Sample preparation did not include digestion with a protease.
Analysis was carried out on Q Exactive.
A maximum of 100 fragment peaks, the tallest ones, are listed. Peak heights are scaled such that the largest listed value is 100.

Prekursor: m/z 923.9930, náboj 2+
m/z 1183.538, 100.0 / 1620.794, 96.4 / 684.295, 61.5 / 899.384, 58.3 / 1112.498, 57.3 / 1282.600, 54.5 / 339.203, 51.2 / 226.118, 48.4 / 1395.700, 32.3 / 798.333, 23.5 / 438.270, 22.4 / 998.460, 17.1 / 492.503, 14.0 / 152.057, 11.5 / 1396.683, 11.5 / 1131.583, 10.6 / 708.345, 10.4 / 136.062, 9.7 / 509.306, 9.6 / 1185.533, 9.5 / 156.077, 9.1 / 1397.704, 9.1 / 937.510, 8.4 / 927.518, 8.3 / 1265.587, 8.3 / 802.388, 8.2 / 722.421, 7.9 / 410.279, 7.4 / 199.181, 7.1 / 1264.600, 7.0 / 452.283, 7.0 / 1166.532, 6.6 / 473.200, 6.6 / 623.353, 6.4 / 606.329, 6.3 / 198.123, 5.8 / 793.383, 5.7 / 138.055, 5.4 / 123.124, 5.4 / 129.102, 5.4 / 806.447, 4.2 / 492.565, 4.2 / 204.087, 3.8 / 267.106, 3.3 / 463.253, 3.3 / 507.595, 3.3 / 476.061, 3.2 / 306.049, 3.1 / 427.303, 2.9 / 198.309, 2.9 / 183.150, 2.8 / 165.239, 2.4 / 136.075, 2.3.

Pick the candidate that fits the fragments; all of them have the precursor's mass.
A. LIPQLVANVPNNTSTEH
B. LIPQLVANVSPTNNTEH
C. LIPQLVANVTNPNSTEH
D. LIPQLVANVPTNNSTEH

Answer: C, LIPQLVANVTNPNSTEH. Matching b and y ions: 10 for A, 9 for B, 12 for C and 10 for D.

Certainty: 0.99
Fragment assignments:
mz,ion
156.08,y(1)
473.20,y(4)
684.30,y(6)
798.33,y(7)
899.38,y(8)
998.46,y(9)
1112.50,y(10)
1183.54,y(11)
1282.60,y(12)
1395.70,y(13)
1620.79,y(15)
452.28,b(4)
267.11,y(2)-H2O
1264.60,y(12)-H2O
1265.59,y(12)-NH3
802.39,y(15)-NH3 2+
199.18,a(2)
198.12,internal PQ-CO
226.12,internal PQ
339.20,internal IPQ
438.27,internal PQLV
509.31,internal PQLVA
623.35,internal PQLVAN